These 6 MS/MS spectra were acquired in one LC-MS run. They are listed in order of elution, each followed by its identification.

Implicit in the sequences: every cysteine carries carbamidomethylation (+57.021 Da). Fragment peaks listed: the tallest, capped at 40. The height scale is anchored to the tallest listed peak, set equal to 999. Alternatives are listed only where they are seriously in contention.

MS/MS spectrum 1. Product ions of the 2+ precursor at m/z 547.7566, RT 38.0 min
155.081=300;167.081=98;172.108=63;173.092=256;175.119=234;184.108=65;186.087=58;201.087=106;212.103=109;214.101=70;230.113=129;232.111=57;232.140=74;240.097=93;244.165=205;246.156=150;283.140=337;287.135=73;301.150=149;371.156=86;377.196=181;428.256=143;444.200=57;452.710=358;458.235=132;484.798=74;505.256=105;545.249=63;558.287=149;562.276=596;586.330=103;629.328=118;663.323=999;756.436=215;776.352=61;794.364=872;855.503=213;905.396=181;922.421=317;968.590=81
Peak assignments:
175.12	y1 +R
246.16	y2 +A
377.20	y3 +M
505.26	y4 +Q
562.28	y5 +G
663.32	y6 +T
794.36	y7 +M
922.42	y8 +Q
173.09	b2 +AT
301.15	b3 +Q
545.25	y5-NH3
776.35	y7-H2O
905.40	y8-NH3
452.71	y8-H2O^2
155.08	b2-H2O
283.14	b3-H2O
186.09	GQ internal
212.10	TQ-H2O internal
230.11	TQ internal
287.14	TGQ internal
Matches:
  ATQMTGQMAR [0.99]
Chemical formula: C42H75N15O15S2 | Residues whose order the peaks leave open: A1-T2

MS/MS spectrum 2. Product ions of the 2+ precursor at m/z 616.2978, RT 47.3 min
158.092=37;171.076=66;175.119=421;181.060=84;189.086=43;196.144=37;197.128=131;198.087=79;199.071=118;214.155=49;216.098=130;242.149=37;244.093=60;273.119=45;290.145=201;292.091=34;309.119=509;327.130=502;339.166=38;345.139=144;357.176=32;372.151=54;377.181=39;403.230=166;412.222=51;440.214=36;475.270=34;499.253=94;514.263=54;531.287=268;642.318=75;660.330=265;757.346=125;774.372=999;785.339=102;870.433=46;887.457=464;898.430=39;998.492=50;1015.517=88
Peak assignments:
175.12	y1 +R
290.15	y2 +D
403.23	y3 +I
531.29	y4 +Q
660.33	y5 +E
774.37	y6 +N
887.46	y7 +I
1015.52	y8 +Q
345.14	b3 +ESQ
158.09	y1-NH3
273.12	y2-NH3
514.26	y4-NH3
642.32	y5-H2O
757.35	y6-NH3
870.43	y7-NH3
998.49	y8-NH3
499.25	y8-H2O^2
199.07	b2-H2O
327.13	b3-H2O
440.21	b4-H2O
189.09	a2
198.09	SQ-H2O internal
214.16	QI-CO internal
216.10	SQ internal
242.15	QI internal
244.09	NE internal
339.17	INE-H2O internal
357.18	INE internal
372.15	NEQ internal
Matches:
  ESQINEQIDR [0.99]
Chemical formula: C49H82N16O21 | Residues whose order the peaks leave open: E1-S2

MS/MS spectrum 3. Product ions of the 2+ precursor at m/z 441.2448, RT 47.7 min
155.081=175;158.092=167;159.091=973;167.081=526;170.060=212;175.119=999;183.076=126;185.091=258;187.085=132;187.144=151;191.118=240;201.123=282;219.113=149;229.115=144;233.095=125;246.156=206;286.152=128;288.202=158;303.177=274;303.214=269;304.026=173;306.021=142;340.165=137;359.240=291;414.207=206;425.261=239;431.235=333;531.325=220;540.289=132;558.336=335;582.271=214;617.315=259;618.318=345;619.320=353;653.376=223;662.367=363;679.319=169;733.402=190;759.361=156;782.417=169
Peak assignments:
175.12	y1 +R
288.20	y2 +I
425.26	y3 +H
540.29	y4 +D
653.38	y5 +L
782.42	y6 +E
229.12	b2 +VE
158.09	y1-NH3
201.12	a2
Matches:
  VELDHIR [0.98]
Chemical formula: C38H64N12O12 | Residues whose order the peaks leave open: none

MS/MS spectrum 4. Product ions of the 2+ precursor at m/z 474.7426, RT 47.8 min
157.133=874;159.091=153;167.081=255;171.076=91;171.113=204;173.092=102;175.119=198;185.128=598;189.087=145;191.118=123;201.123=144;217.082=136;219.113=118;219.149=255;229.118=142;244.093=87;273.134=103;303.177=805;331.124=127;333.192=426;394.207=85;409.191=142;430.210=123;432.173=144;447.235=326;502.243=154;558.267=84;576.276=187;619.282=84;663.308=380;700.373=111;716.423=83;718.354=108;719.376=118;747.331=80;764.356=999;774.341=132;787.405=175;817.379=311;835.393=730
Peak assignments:
333.19	y2 +WK
447.24	y3 +N
576.28	y4 +E
663.31	y5 +S
764.36	y6 +T
835.39	y7 +A
185.13	b2 +IA
430.21	y3-NH3
558.27	y4-H2O
747.33	y6-NH3
817.38	y7-H2O
409.19	y7-H2O^2
157.13	a2
171.08	TS-H2O internal
173.09	AT internal
189.09	TS internal
217.08	SE internal
244.09	EN internal
331.12	SEN internal
432.17	TSEN internal
159.09	imm. W
Matches:
  IATSENWK [0.99]
Chemical formula: C42H65N11O14 | Residues whose order the peaks leave open: W7-K8

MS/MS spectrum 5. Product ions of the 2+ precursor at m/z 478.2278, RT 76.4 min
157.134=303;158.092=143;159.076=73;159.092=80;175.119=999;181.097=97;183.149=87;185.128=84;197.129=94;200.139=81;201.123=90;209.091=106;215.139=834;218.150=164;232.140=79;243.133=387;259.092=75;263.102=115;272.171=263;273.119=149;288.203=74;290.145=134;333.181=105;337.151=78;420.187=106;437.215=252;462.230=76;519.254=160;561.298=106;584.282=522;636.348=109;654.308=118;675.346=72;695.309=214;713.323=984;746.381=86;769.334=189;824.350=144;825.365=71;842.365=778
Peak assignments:
175.12	y1 +R
290.15	y2 +D
437.22	y3 +F
584.28	y4 +F
713.32	y5 +E
842.37	y6 +E
243.13	b2 +IE
158.09	y1-NH3
273.12	y2-NH3
420.19	y3-NH3
695.31	y5-H2O
824.35	y6-H2O
215.14	a2
259.09	EE internal
263.10	FD internal
Matches:
  IEEFFDR [0.99]
Chemical formula: C44H62N10O14 | Residues whose order the peaks leave open: none

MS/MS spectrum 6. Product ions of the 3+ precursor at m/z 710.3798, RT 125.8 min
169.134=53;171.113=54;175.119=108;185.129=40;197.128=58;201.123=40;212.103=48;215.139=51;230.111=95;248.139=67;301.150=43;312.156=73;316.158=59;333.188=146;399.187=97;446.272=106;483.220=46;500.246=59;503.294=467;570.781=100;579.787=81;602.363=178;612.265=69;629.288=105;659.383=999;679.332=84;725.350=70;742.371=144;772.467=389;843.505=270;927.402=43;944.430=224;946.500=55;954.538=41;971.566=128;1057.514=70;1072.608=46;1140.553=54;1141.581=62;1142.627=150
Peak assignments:
175.12	y1 +R
333.19	y3 +GT
446.27	y4 +L
503.29	y5 +G
602.36	y6 +V
659.38	y7 +G
772.47	y8 +L
843.51	y9 +A
971.57	y10 +Q
1072.61	y11 +T
171.11	b2 +LG
500.25	b5 +SNQ
629.29	b6 +E
742.37	b7 +I
944.43	b9 +SD
1057.51	b10 +L
316.16	y3-NH3
954.54	y10-NH3
483.22	b5-NH3
612.27	b6-NH3
725.35	b7-NH3
927.40	b9-NH3
1140.55	b11-H2O
185.13	AL internal
197.13	LT-H2O internal
201.12	IS internal
215.14	LT internal
301.15	TQA internal
Matches:
  LGSNQEISDLTQALGVGLGTR [0.99]
Chemical formula: C89H153N27O33 | Residues whose order the peaks leave open: L1-G2, S3-Q5, S8-D9, G19-T20

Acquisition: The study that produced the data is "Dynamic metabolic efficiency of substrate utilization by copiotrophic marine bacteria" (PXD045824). The study's record names Alteromonas macleodii and Ruegeria pomeroyi DSS-3. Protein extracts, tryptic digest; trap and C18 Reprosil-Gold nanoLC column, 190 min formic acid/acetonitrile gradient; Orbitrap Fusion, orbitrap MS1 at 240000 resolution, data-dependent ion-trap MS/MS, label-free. Recorded for this sample: strain: DSS-3; material: cells; medium: acetate. Proteolysis was carried out with trypsin. These spectra were measured on Orbitrap Fusion.